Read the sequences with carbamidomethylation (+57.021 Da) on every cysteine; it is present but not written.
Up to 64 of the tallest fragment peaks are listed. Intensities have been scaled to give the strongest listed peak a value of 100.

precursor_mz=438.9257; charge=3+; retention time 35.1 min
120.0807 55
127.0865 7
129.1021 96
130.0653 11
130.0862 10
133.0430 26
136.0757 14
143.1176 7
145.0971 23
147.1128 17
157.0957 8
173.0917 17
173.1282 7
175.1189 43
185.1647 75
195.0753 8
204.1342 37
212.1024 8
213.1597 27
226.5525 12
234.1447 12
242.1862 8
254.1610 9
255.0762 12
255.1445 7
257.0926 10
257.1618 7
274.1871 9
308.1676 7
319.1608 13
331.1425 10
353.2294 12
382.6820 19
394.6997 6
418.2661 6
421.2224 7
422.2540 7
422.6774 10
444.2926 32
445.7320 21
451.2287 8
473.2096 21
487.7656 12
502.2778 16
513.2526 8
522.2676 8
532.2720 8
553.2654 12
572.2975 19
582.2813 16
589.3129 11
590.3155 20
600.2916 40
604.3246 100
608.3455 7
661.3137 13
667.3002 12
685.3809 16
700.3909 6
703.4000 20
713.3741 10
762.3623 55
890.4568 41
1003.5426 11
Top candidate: VLVIKTEEVER
Conf.: 98%
Modifications: none; Formula: C58H103N15O19; Monoisotopic mass: 1313.7555 Da; Precursor error: -0.1 ppm; Intensity explained: 26%; Cleavages seen: 8 of 10; Neutral mass: 1313.755 Da
Interpreted peaks: y1 +R at 175.1189 | y4 +EVE at 532.2720 | y5 +E at 661.3137 | y6 +T at 762.3623 | y7 +K at 890.4568 | y7^2+ at 445.7320 | y8 +I at 1003.5426 | y8^2+ at 502.2778 | y10^2+ +LV at 608.3455 | b2 +VL at 213.1597 | a2 at 185.1647

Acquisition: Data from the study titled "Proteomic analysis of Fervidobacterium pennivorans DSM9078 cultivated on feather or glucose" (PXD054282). Source organism: Fervidobacterium pennivorans DSM 9078. The study asks which enzymes the thermophilic anaerobe Fervidobacterium pennivorans DSM 9078 uses to degrade chicken feather keratin. Cells were grown with feather or glucose as the sole carbon source, and both the cellular proteome and the exoproteome were analysed by label-free shotgun proteomics. Sample conditions: strain: DSM 9078; genome: CP003260. Proteins were proteolysed with trypsin. Source instrument: Orbitrap Exploris 480.